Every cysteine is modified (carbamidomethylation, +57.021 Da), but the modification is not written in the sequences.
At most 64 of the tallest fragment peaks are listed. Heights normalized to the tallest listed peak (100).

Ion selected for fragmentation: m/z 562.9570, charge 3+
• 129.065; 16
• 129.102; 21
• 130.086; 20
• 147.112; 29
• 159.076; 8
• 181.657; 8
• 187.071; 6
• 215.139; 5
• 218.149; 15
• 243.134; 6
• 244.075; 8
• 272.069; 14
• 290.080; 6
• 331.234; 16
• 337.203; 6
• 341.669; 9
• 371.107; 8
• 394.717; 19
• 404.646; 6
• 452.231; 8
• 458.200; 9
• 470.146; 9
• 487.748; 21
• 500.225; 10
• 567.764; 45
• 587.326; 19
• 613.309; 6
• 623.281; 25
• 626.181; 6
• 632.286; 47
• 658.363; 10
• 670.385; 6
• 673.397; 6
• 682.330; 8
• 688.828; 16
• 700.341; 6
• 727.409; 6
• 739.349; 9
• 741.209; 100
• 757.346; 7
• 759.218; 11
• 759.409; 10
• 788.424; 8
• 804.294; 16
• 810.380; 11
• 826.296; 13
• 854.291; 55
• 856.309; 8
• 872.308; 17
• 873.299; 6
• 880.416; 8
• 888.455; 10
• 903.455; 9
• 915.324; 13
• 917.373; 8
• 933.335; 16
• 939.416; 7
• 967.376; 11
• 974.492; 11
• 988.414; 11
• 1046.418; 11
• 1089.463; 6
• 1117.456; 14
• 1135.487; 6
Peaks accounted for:
- 587.326: y5+
- 658.363: y6+
- 759.409: y7+
- 888.455: y8+
- 500.225: b4+
- 613.309: b5+
- 700.341: b6+
- 682.330: b6-H2O+
- 341.669: b6-H2O++
Potential peptides:
1. HFTNISVETAGNQIR: probable, 90%
Calculated monoisotopic mass: 1685.8485 Da
Neutral mass: 1685.849 Da
Residues the ladder does not order: H1-N4, G11-R15
Looks chimeric with: ECCHGDLLECADDRADLAK [z=4] - y1+ 147.112, y2+ 218.149, b2+ 290.080, y3+ 331.234, y6+ 673.397, b6+ 759.218, y7+ 788.424, y8+ 903.455, y9+ 974.492

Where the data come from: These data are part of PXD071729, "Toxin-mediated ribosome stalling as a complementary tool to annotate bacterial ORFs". Source organism: Mycobacterium tuberculosis H37Rv. The sample was digested using trypsin. Instrument | Orbitrap Eclipse.